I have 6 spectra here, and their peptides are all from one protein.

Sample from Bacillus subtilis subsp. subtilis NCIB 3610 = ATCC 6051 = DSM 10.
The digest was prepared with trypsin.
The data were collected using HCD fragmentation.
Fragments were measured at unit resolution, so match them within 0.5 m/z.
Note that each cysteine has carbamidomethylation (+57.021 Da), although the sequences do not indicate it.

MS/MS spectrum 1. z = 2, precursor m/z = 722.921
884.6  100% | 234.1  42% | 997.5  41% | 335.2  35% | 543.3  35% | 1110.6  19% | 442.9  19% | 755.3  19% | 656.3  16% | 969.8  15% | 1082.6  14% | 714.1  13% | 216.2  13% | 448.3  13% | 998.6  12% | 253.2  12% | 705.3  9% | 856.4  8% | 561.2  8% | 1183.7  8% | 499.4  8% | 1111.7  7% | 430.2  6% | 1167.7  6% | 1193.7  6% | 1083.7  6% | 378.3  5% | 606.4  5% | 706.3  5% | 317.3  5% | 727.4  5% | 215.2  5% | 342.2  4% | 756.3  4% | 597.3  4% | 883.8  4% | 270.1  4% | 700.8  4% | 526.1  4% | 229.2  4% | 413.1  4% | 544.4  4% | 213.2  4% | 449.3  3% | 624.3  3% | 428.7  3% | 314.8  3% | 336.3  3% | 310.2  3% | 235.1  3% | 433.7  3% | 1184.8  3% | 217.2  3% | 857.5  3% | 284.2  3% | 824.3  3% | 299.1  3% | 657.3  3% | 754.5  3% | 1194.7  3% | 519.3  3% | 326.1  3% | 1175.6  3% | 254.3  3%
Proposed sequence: LRTGDIVEILTSK
Confidence: secure
Peak annotations: 884.6 is b8 | 234.1 is y2 | 997.5 is b9 | 335.2 is y3 | 543.3 is b5 | 1110.6 is b10 | 442.9 is b8++ or y8-H2O++ | 755.3 is b7 | 656.3 is b6 | 1082.6 is a10 | 714.1 is parent-H2O++ | 216.2 is y2-H2O | 448.3 is y4 | 998.6 is b9 isotope | 253.2 is b2-NH3 | 856.4 is a8 | 1183.7 is a11 | 1111.7 is b10 isotope | 430.2 is y4-H2O | 1193.7 is b11-H2O | 727.4 is a7 | 756.3 is b7 isotope | 270.1 is b2 | 449.3 is y4 isotope | 657.3 is b6 isotope | 1175.6 is y11

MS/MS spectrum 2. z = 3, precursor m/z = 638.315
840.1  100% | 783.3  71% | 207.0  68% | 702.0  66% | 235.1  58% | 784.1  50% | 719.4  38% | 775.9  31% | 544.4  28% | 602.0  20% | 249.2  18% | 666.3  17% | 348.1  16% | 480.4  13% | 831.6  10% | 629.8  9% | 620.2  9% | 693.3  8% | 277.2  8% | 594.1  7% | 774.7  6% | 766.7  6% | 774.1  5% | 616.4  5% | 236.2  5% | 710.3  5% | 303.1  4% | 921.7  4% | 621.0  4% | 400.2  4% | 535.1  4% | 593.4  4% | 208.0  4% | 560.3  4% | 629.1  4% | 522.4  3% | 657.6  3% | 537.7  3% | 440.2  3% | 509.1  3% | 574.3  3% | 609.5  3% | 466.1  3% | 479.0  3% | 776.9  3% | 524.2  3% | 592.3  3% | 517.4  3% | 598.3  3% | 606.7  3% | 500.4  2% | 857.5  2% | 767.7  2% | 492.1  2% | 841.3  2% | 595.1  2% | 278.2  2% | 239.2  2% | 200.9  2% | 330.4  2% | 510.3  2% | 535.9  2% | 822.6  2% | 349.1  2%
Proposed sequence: AYLYAEDAHREQYRK
Confidence: secure
Peak annotations: 840.1 is y13++ | 783.3 is y12++ | 207.0 is a2 | 702.0 is y11++ | 235.1 is b2 | 544.4 is y8++ | 602.0 is y9++ | 666.3 is y10++ | 348.1 is b3 | 303.1 is y2 | 466.1 is y3

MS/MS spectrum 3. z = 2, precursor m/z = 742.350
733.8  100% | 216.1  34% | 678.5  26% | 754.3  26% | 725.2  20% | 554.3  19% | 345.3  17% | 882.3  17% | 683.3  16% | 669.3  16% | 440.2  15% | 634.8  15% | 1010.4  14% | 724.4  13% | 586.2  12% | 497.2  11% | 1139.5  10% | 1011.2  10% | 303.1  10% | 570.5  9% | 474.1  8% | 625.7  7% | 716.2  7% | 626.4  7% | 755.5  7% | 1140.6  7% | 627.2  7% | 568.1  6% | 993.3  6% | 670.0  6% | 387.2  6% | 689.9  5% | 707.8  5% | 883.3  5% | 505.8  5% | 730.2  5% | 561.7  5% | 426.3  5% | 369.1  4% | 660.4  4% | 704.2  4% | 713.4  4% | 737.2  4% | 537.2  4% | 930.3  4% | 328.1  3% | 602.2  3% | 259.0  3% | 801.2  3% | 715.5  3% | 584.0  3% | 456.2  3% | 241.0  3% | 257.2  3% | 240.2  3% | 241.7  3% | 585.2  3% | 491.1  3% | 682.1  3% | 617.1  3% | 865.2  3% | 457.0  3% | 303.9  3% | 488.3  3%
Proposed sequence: SQEEQQAENHRK
Confidence: secure
Peak annotations: 216.1 is b2 | 754.3 is y6 | 554.3 is y4 | 345.3 is b3 | 882.3 is y7 | 683.3 is y5 | 669.3 is b11++ | 440.2 is y3 | 634.8 is y10++ | 1010.4 is y8 | 1139.5 is y9 | 1011.2 is y8 isotope | 303.1 is y2 | 570.5 is y9++ | 474.1 is b4 | 755.5 is y6 isotope | 1140.6 is y9 isotope | 883.3 is y7 isotope | 505.8 is y8++ | 730.2 is b6 | 537.2 is y4-NH3 | 930.3 is b8 | 328.1 is b3-NH3 | 602.2 is b5 | 801.2 is b7 | 456.2 is b4-H2O

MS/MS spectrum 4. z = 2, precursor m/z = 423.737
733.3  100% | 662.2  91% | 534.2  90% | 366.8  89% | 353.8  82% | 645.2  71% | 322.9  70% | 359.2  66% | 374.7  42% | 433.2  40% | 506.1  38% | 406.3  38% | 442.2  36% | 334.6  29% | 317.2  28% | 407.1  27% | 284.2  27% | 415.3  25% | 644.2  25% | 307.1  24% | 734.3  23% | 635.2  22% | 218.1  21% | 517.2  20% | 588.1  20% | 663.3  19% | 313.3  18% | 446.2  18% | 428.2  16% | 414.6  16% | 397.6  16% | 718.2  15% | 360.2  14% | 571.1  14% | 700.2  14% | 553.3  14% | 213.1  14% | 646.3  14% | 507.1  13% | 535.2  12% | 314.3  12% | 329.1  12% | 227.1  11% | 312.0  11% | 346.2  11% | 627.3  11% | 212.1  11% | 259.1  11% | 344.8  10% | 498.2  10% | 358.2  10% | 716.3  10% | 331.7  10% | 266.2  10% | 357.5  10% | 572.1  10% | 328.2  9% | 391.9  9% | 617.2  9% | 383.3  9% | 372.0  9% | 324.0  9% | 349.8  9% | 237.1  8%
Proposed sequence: LAQTSQAK
Confidence: secure
Peak annotations: 733.3 is y7 | 662.2 is y6 | 534.2 is y5 | 433.2 is y4 | 734.3 is y7 isotope | 218.1 is y2 | 517.2 is y5-NH3 | 663.3 is y6 isotope | 414.6 is parent-H2O++ | 700.2 is b7 | 535.2 is y5 isotope | 329.1 is y3-NH3 | 346.2 is y3 | 328.2 is y3-H2O

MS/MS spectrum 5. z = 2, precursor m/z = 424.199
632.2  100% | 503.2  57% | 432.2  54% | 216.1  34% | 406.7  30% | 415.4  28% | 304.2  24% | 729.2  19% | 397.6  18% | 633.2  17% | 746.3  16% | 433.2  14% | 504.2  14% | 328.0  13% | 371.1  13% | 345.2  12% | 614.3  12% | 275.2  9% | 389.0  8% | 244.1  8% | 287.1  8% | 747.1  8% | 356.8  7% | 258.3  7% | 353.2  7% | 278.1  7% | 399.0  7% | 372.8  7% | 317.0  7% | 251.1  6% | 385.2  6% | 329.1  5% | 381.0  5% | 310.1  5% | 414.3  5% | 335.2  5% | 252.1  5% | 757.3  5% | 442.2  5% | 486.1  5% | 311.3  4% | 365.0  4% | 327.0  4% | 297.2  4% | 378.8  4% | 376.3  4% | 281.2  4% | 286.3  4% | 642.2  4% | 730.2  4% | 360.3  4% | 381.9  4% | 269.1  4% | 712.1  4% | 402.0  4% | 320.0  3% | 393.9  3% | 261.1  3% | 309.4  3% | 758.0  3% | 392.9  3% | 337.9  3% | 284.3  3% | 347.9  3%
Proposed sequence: TNEAQER
Confidence: secure
Peak annotations: 632.2 is y5 | 503.2 is y4 | 432.2 is y3 | 216.1 is b2 | 415.4 is parent-H2O++ | 304.2 is y2 | 729.2 is y6-NH3 | 633.2 is y5 isotope | 746.3 is y6 | 433.2 is y3 isotope | 504.2 is y4 isotope | 328.0 is b3-NH3 | 345.2 is b3 | 614.3 is y5-H2O | 747.1 is y6 isotope | 730.2 is y6-NH3 isotope

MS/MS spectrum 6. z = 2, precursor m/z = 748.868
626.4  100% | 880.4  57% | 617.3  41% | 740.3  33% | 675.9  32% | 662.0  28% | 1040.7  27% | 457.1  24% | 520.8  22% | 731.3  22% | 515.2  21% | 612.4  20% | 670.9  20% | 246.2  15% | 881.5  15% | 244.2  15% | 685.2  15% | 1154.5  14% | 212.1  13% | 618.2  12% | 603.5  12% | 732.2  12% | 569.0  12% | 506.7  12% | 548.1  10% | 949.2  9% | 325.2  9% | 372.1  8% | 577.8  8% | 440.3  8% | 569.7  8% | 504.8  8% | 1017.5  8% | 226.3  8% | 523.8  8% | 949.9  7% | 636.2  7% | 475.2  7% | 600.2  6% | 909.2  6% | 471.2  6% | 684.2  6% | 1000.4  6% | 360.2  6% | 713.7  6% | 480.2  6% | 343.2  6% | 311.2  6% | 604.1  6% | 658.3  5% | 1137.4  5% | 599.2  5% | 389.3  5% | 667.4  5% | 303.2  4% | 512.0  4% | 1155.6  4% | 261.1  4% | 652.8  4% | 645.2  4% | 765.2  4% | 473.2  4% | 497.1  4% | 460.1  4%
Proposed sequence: GVSVHREDCPNVK
Confidence: secure
Peak annotations: 626.4 is b11++ | 880.4 is b8 | 617.3 is y5 | 675.9 is b12++ | 662.0 is y11-H2O++ | 1040.7 is b9 | 457.1 is y4 | 520.8 is b9++ | 670.9 is y11++ | 246.2 is y2 | 881.5 is b8 isotope | 244.2 is b3 | 1154.5 is y9 | 618.2 is y5 isotope | 325.2 is b4-H2O | 577.8 is y9++ | 440.3 is y4-NH3 | 1017.5 is y8 | 226.3 is b3-H2O | 636.2 is b6 | 600.2 is y5-NH3 | 1000.4 is y8-NH3 | 360.2 is y3 | 480.2 is b5 | 599.2 is y5-H2O | 1155.6 is y9 isotope | 765.2 is b7

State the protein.
GTP pyrophosphokinase (relA, O54408).

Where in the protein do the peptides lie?
AYLYAEDAHREQYRK (31-45), SQEEQQAENHRK (115-126), LRTGDIVEILTSK (443-455), LAQTSQAK (467-474), GVSVHREDCPNVK (620-632), TNEAQER (633-639).

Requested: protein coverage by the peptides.
9% of the sequence (68 out of 734 residues).